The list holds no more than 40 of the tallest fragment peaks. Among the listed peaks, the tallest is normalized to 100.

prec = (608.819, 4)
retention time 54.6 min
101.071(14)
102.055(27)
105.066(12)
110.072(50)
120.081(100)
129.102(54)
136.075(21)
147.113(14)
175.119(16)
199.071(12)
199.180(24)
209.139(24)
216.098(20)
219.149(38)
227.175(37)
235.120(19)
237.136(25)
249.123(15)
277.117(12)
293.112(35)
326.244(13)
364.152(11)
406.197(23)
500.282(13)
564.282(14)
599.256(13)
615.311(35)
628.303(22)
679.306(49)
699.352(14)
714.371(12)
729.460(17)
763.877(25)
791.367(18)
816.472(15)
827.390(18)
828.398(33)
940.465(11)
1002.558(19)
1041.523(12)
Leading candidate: VFESLPHENKPLTLSSYQTNK - 60%
Fragment annotation:
y1 +K: 147.113
y7: 827.390
y8 +L: 940.465
y9 +T: 1041.523
y1-18: 129.102
a2: 219.149
internal-FES: 364.152
Q immonium: 101.071
E immonium: 102.055
H immonium: 110.072
F immonium: 120.081
Y immonium: 136.075

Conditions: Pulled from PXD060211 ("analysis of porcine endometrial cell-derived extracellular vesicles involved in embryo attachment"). The analysed material came from Sus scrofa domesticus. Sample conditions: strain: primary endometrial cells; material: extracellular vesicles from cell culture medium; medium: DMEM without fetal bovine serum. The peptides result from digestion with trypsin. The peptides were measured on Q Exactive.